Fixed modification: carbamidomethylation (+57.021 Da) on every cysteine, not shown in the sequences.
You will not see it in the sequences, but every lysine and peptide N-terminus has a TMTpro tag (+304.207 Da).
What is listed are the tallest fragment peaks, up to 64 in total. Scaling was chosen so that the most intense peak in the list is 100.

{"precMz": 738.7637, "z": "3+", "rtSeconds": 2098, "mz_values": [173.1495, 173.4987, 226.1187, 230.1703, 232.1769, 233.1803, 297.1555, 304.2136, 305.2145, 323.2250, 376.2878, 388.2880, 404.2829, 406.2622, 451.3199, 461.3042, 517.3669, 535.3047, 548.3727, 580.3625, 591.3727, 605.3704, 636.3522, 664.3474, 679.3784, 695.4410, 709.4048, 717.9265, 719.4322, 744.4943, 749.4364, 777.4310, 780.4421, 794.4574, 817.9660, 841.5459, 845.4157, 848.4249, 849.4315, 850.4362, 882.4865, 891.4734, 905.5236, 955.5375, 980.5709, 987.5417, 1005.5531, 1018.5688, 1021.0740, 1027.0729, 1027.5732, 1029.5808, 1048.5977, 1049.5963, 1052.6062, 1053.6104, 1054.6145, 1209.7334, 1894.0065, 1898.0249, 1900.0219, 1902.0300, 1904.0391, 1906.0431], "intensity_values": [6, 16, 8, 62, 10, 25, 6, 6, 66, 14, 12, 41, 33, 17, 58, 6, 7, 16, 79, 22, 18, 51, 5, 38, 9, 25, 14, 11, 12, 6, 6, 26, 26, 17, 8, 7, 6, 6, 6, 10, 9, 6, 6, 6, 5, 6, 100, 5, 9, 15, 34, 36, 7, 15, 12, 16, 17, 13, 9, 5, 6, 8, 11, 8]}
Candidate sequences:
1. TEELKPQAEEK 0.99
Theoretical neutral mass: 2213.2725 Da
Matched intensity: 44%
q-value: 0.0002
Source protein: G3BP stress granule assembly factor 2 (G3bp2, A0ABK0L449)
Residues: 223-233
Taxon: Rattus norvegicus
Precursor neutral mass: 2213.269 Da
Order not shown by the fragments: P6-Q7
Peak assignments: int. PQA at 297.1555 | intact tag at 305.2145 | b1 at 406.2622 | y1 at 451.3199 | b2 at 535.3047 | y2 at 580.3625 | b5++ at 605.3704 | a3 at 636.3522 | b3 at 664.3474 | y3 at 709.4048 | b7++ at 717.9265 | y7++ at 719.4322 | a4 at 749.4364 | b4 at 777.4310 | y4 at 780.4421 | b9++ at 817.9660 | b10++ at 882.4865 | y5-NH3 at 891.4734 | y6-H2O at 987.5417 | y6 at 1005.5531 | b5 at 1209.7334

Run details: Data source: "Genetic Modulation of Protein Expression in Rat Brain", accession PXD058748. Organism: Rattus norvegicus. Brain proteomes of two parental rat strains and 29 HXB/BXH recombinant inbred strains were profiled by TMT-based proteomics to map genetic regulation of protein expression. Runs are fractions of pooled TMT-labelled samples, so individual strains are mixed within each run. Conditions of this sample: material: whole brain. The digestion used trypsin. Fragmentation by HCD; spectra measured on Orbitrap Fusion.